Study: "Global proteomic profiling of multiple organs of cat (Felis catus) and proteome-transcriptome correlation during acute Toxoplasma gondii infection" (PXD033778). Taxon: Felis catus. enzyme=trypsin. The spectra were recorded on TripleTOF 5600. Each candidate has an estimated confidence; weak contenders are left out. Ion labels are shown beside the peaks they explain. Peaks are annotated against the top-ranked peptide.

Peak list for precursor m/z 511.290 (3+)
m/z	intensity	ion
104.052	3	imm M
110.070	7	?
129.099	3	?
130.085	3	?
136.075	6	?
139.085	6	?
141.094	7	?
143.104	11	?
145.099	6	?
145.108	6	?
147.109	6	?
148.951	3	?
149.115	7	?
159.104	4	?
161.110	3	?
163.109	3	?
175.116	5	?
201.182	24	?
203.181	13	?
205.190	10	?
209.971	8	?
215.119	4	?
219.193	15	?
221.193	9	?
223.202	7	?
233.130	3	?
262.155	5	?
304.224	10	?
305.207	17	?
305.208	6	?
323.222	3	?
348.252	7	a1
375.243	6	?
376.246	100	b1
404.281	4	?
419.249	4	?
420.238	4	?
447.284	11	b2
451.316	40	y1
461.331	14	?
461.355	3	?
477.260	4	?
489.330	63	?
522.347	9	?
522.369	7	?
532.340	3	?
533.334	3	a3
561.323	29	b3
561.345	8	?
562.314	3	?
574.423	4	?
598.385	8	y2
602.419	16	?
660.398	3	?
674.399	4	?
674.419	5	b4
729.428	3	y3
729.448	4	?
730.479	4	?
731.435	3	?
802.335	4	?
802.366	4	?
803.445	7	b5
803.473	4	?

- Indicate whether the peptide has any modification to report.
  Yes, the peptide is modified: an iTRAQ 8-plex tag on the N-terminus and an iTRAQ 8-plex tag on K8.

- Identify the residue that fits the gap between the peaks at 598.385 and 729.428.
  Gap: 131.043 | Match: methionine (M) | Residue mass: 131.040

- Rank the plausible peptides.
  [+304.2054]-AANLEMFK[+304.2054] (confidence 90%)

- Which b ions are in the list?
  b1, b2, b3, b4 and b5.

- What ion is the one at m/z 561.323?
  The signal at m/z 561.323 corresponds to b3, namely the first 3 residues (AAN), charge 1+.